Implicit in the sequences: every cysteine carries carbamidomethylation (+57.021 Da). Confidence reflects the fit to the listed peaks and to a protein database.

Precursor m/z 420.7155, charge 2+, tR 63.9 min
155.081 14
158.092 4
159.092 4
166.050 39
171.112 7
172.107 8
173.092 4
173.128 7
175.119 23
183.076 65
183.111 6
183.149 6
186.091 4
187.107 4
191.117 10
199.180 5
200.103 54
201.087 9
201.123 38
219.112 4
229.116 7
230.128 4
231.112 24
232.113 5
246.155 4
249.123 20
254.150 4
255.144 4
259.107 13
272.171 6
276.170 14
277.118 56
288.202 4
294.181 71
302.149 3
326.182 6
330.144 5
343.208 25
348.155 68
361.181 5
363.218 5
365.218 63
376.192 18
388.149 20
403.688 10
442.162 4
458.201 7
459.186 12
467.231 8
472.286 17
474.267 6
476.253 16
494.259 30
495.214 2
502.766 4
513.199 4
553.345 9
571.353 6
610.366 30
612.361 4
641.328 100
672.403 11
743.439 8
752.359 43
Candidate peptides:
  AQFEAFK	confident
Modified residues: none
Matched intensity: 63%
Cleavages seen: 4 of 6
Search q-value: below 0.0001
Neutral mass: 839.416 Da
Order not shown by the fragments: A1-Q2, F6-K7
Peak assignments:
ion	m/z
y5	641.328
y2	294.181
int(FEA)	348.155
b2-NH3	183.076
y3	365.218
int(FE)	277.118
b2	200.103
y6-NH3	752.359
y4	494.259
int(FE-CO)	249.123
y6-H2O(2+)	376.192
y4-H2O	476.253
y2-H2O	276.170
int(FE-H2O)	259.107
b4-NH3	459.186
int(AF-CO)	191.117
int(EA)	201.087
a2	172.107
b4-H2O	458.201
b3-NH3	330.144
int(AF)	219.112
int(EA-CO)	173.092

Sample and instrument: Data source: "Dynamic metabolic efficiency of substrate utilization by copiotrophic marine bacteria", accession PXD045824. Organisms in this study: Alteromonas macleodii and Ruegeria pomeroyi DSS-3. Conditions of this sample: strain: DSS-3; material: cells; medium: acetate. Protease: trypsin. Instrument | Orbitrap Fusion.